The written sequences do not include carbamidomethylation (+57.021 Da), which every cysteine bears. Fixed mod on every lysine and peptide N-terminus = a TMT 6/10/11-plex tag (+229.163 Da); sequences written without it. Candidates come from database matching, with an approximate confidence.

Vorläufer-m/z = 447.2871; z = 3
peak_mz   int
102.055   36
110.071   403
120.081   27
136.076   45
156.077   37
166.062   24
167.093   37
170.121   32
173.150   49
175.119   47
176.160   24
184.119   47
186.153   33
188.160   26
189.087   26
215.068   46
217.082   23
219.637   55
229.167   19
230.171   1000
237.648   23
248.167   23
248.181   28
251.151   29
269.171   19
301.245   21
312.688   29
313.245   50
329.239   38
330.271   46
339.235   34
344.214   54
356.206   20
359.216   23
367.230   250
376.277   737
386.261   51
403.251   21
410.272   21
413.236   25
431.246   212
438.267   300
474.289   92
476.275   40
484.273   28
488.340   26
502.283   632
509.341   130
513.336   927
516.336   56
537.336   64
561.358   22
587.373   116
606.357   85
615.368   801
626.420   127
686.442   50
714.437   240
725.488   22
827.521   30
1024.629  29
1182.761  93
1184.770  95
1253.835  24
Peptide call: NSALVIHK, 0.99
Modified residues: only the fixed ones
Monoisotopic mass: 1338.8389 Da
Matched intensity: 71%
Cleavages seen: 7 of 7
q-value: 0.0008
Peak assignments:
376.277  y1
513.336  y2
626.420  y3
725.488  y4
344.214  b1
431.246  b2
502.283  b3
615.368  b4
714.437  b5
827.521  b6
413.236  b2-H2O
484.273  b3-H2O
403.251  a2
474.289  a3
587.373  a4
686.442  a5
251.151  internal IH
110.071  immonium H
230.171  whole tag

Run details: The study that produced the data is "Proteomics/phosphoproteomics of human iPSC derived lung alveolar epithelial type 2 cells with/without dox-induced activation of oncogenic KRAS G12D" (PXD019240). The sample under study is from Homo sapiens. Sample conditions: strain: iPSC line with NKX2-1 GFP and SFTPC tdTomato reporters; material: iPSC-derived alveolar epithelial type 2 cells; genotype: doxycycline-inducible KRAS G12D in AAVS1; extract: whole proteome; tmt mix: doxycycline vs vehicle. Proteolysis was carried out with trypsin. For these measurements the instrument was Q Exactive HF-X. Fragments with a clear isotope pattern were recalculated as singly charged ions.